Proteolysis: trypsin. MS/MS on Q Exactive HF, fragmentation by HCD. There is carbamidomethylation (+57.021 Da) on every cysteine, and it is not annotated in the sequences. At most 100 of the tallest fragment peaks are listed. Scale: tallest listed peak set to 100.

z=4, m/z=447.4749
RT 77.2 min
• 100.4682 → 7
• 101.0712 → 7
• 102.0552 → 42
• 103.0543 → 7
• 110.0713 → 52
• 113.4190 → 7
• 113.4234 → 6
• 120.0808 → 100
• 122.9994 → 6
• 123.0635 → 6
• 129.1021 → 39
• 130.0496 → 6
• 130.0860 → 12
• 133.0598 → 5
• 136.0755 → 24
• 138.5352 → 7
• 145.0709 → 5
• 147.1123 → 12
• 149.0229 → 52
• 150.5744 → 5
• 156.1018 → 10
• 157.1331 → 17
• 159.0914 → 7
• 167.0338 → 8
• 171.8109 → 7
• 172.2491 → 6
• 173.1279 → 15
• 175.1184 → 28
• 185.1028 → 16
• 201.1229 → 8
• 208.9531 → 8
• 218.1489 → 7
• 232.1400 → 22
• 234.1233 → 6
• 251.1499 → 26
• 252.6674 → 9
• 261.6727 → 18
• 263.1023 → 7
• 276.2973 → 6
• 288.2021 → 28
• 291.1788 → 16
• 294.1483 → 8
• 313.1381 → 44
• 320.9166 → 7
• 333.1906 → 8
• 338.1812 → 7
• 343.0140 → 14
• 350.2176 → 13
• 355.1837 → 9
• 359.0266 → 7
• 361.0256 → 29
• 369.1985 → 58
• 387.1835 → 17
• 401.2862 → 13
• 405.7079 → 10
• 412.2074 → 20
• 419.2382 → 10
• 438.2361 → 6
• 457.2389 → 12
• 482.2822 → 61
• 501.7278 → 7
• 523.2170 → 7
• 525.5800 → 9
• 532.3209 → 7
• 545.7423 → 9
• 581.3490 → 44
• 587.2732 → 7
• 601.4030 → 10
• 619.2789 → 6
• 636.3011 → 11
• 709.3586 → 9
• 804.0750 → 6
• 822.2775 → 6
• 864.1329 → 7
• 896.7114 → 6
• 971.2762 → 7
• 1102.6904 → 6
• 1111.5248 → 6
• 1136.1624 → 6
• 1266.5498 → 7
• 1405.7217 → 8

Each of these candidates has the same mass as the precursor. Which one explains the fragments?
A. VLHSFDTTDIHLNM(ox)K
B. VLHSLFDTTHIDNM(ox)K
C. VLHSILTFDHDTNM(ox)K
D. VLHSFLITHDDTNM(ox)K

B: VLHSLFDTTHIDNM(ox)K. Match counts for b and y ions: 4 for A, 10 for B, 5 for C and 5 for D.

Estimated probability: 0.99
Fragment annotation:
y1 147.1123
y2 294.1483
y4 523.2170
y5 636.3011
y6²⁺ 387.1835
y9²⁺ 545.7423
y10²⁺ 619.2789
y13³⁺ 525.5800
b3 350.2176
b8²⁺ 457.2389
y1-H2O 129.1021
y1-NH3 130.0860
y6-CH4SO 709.3586
y6-CH4SO²⁺ 355.1837
b4-H2O 419.2382
b5-H2O 532.3209
LHS internal 338.1812
imm. H 110.0713
imm. F 120.0808